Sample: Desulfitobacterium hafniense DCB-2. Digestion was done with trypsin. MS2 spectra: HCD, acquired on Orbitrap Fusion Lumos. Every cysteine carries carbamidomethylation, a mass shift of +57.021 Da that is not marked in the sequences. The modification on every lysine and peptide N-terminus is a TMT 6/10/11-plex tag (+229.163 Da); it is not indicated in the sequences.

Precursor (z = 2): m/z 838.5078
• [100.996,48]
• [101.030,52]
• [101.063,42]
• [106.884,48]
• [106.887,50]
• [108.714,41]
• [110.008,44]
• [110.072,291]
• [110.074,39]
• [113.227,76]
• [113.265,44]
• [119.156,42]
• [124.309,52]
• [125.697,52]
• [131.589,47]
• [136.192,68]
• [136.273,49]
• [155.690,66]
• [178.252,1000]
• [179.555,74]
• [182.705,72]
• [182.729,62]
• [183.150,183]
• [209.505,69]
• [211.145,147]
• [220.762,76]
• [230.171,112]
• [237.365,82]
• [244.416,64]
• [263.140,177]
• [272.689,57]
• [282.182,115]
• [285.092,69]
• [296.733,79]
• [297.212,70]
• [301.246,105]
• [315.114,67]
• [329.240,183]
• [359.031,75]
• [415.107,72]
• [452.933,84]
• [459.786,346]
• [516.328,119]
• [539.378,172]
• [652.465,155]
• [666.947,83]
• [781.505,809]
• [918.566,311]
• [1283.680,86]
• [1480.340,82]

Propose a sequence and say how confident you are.
VPLIEHLPLATPF (prob. 99%)

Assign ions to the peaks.
110.072 immonium H, 183.150 internal PL-CO, 211.145 internal PL, 230.171 cleaved tag, 263.140 y2, 282.182 internal PLA, 301.246 a1, 329.240 b1, 459.786 b6²⁺, 516.328 b7²⁺, 539.378 b3, 652.465 b4, 781.505 b5, 918.566 b6

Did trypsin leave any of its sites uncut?
None present.

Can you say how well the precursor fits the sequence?
That is an error of +5.9 ppm, since the calculated m/z is 838.5029.

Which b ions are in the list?
b1, b3, b4, b5, b6 and b7.

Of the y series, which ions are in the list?
y2.